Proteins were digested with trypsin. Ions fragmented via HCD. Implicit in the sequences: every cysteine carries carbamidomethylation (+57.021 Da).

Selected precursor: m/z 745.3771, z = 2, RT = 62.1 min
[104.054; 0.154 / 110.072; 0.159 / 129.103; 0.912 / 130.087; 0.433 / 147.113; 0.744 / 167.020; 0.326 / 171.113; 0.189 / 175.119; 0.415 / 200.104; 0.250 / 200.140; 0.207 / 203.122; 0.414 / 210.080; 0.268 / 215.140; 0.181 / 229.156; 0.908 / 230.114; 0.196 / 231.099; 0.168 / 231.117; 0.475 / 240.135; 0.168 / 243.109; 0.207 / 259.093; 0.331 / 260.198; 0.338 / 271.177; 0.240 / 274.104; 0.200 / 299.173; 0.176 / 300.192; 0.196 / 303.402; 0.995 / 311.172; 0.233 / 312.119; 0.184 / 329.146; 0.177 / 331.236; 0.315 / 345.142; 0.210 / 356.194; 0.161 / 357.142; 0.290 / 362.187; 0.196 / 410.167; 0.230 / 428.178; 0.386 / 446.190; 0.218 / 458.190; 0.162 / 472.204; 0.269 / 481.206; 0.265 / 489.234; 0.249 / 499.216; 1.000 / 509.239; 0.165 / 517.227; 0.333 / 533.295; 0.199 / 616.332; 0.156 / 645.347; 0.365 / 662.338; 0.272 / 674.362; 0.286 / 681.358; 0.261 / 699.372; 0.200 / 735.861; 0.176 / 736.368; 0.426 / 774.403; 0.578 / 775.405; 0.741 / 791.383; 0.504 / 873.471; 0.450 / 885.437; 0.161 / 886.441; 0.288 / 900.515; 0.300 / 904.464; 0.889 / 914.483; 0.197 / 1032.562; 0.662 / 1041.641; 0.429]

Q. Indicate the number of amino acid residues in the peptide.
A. Residue count: 13.

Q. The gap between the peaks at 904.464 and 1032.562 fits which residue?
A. They sit 128.098 apart, and that matches lysine (K) (residue mass 128.095).

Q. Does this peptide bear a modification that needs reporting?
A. None to report.

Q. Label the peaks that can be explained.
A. 129.103 [y1-H2O] | 904.464 [y8] | 147.113 [y1] | 1032.562 [y9] | 791.383 [y7] | 130.087 [y1-NH3] | 736.368 [p-H2O++] | 260.198 [y2] | 259.093 [b2] | 331.236 [y3] | 662.338 [y6] | 681.358 [b6-H2O] | 274.104 [SDA internal] | 699.372 [b6] | 533.295 [y5] | 312.119 [b3-H2O] | 329.146 [EAQ internal] | 231.099 [a2] | 458.190 [b4] | 616.332 [y11++]

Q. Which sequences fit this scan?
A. EEAQKLEESDALK
Confidence in the match: secure

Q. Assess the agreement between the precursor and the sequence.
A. Theory gives m/z 745.3727; the error is then +6.0 ppm.

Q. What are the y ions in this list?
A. y1, y2, y3, y5, y6, y7, y8, y9 and y11.

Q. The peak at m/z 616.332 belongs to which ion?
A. Peak at m/z 616.332, assigned y11++: the last 11 residues (AQKLEESDALK), charge 2+.

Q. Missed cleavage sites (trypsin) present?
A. Yes, 1; the enzyme did not cut after K5.